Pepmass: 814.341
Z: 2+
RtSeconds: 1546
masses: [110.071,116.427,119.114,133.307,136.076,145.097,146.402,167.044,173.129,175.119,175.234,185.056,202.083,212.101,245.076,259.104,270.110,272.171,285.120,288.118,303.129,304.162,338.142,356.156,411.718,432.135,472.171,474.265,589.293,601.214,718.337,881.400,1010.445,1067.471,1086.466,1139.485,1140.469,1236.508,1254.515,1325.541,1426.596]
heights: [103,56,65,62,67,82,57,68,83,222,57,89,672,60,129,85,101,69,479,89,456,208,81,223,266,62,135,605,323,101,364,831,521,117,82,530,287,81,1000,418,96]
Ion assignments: y1 (175.119), y2 (304.162), y4 (474.265), y5 (589.293), y6 (718.337), y7 (881.400), y8 (1010.445), y9 (1139.485), y10 (1254.515), y11 (1325.541), y12 (1426.596), b2 (202.083), b3 (303.129), y10-18 (1236.508), b2-17 (185.056), b3-18 (285.120), b4-18 (356.156), b5-17 (472.171), b6-17 (601.214), int(DE) (245.076), int(TAD-18) (270.110), int(TAD) (288.118), Imm-Y (136.076)
Proposed peptides:
- SNTADEEYEDGIER: 0.99
Modified residues: none; Calculated mass: 1626.6645 Da; Matched intensity: 82%; Bonds covered: 11 of 13; Species: Homo sapiens; Measured neutral mass: 1626.667 Da; Order taken from the database: S1-N2, G11-I12

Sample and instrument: Origin (species): Homo sapiens. Sample conditions: method: Q Exactive, LC-MS/MS. Frag. method: HCD.